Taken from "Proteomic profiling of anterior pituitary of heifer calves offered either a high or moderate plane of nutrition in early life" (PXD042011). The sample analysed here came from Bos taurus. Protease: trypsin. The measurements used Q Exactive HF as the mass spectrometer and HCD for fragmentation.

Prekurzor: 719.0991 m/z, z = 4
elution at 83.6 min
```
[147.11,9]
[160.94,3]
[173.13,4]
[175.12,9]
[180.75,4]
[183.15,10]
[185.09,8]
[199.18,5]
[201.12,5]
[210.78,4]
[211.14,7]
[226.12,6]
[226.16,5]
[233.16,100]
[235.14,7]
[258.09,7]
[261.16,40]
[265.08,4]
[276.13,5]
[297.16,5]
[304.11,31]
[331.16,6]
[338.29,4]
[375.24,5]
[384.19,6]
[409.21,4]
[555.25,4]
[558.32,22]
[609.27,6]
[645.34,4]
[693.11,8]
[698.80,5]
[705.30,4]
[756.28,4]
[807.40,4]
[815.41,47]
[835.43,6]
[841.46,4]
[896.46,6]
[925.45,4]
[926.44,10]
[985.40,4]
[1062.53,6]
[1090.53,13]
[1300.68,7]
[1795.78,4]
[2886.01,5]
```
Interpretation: FILDGWHEMDSKNPLFQPC(cam)PSLNK
Chance of being right: 0.85
Also possible: something else, probability 0.15
PTMs: carbamidomethylation on C19
Matched intensity: 63%
Assignments:
147.11: y1+
173.13: int SL-CO
183.15: int PL-CO
185.09: int PS
201.12: int SL
211.14: int PL
226.12: int QP
233.16: a2+
258.09: int PC(cam)
261.16: b2+
276.13: int FQ
331.16: int DSK
558.32: y5+
815.41: y7+
925.45: y8-H2O+
926.44: y8-NH3+
1090.53: y9+